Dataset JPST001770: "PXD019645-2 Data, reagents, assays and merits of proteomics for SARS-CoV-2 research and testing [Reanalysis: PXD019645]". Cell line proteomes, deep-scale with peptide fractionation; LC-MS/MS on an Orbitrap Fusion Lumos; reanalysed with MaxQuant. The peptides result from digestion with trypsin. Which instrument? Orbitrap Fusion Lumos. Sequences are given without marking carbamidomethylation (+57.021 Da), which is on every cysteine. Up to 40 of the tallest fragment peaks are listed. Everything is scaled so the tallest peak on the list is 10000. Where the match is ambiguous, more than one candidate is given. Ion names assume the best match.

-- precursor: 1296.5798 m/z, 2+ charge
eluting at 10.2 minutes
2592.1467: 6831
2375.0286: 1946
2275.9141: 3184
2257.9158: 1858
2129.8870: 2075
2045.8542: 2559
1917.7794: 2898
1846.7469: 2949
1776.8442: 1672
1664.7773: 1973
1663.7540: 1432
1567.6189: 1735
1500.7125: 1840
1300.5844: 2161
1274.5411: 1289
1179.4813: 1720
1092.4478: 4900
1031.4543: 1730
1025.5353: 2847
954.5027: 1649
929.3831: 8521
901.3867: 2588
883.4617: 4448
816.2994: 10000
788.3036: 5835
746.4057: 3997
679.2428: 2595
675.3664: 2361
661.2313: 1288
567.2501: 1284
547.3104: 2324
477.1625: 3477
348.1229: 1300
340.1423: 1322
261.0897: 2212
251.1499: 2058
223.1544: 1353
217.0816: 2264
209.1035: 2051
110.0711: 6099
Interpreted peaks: 110.07 imm. H | 209.10 AH internal | 217.08 b2 | 223.15 HL-CO internal | 251.15 HL internal | 261.09 EM internal | 340.14 MAH internal | 348.12 b3 | 477.16 b4 | 547.31 y5 | 661.23 b6-H2O | 675.37 y6 | 679.24 b6 | 746.41 y7 | 788.30 a7 | 816.30 b7 | 883.46 y8 | 901.39 a8 | 929.38 b8 | 954.50 y9 | 1025.54 y10 | 1092.45 b9 | 1179.48 b10 | 1274.54 b11-H2O | 1300.58 y12 | 1500.71 y14 | 1567.62 b13 | 1663.75 y15 | 1776.84 y16 | 1846.75 b16 | 1917.78 b17 | 2045.85 b18 | 2129.89 b19-NH3 | 2257.92 b20-H2O | 2275.91 b20 | 2375.03 b21 | 2592.15 prec
Peptide: SEMEMAHLYSLCDAAHAQTEVAK [near certain, 99%]
Mods: only the fixed ones
Calculated monoisotopic mass: 2591.1454 Da
Explained intensity: 96%
Observed mass: 2591.145 Da
Residues the ladder does not order: S1-E2, M5-A6, C12-D13, T19-E20, A22-K23